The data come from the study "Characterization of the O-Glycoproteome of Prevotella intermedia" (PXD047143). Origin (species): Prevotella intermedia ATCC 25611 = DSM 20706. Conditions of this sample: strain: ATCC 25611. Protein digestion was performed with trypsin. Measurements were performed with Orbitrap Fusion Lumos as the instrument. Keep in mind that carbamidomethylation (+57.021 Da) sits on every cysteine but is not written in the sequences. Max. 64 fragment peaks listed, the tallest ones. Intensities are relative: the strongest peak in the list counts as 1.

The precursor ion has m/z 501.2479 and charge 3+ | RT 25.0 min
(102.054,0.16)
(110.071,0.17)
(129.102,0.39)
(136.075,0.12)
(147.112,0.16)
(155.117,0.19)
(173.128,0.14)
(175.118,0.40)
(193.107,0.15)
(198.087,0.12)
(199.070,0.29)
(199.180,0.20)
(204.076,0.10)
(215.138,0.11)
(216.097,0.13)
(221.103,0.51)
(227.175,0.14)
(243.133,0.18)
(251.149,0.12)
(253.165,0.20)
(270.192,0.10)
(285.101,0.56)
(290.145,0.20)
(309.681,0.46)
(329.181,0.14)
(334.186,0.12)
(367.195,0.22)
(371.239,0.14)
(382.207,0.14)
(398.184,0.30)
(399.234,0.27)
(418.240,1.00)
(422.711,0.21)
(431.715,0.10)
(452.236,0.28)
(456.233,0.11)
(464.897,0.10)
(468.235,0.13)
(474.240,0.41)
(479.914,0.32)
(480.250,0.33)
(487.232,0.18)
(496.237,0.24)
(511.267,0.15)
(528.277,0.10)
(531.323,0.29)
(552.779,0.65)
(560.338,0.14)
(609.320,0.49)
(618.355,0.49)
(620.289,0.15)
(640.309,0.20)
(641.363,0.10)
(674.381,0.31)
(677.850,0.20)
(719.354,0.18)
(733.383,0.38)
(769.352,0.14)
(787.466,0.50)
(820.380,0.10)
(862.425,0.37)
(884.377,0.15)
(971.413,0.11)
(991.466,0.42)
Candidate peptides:
#1 M[Oxidation]HLLEEDSIKDR, very high
Mods: oxidation on M1
Share of listed intensity explained: 68%
Bond coverage: 11 of 11
From protein: Lon protease (lon, A0A2M8TTH5)
Residues: 205-216
Species: Prevotella intermedia
Assignments: 102.054 (Imm-E); 110.071 (Imm-H); 175.118 (y1); 199.180 (internal LL-28); 215.138 (internal LE-28); 221.103 (b2-64); 227.175 (internal LL); 243.133 (internal LE); 251.149 (internal HL); 285.101 (b2); 290.145 (y2); 309.681 (y5^2+); 334.186 (b3-64); 367.195 (y6^2+); 398.184 (b3); 418.240 (y3); 422.711 (y7-18^2+); 431.715 (y7^2+); 452.236 (y11^3+); 479.914 (precursor-64^3+); 480.250 (precursor-64^3+ isotope); 487.232 (y8-18^2+); 496.237 (y8^2+); 511.267 (b4); 531.323 (y4); 552.779 (y9^2+); 609.320 (y10^2+); 618.355 (y5); 640.309 (b5); 677.850 (y11^2+); 733.383 (y6); 769.352 (b6); 820.380 (b7-64); 862.425 (y7); 884.377 (b7); 971.413 (b8); 991.466 (y8)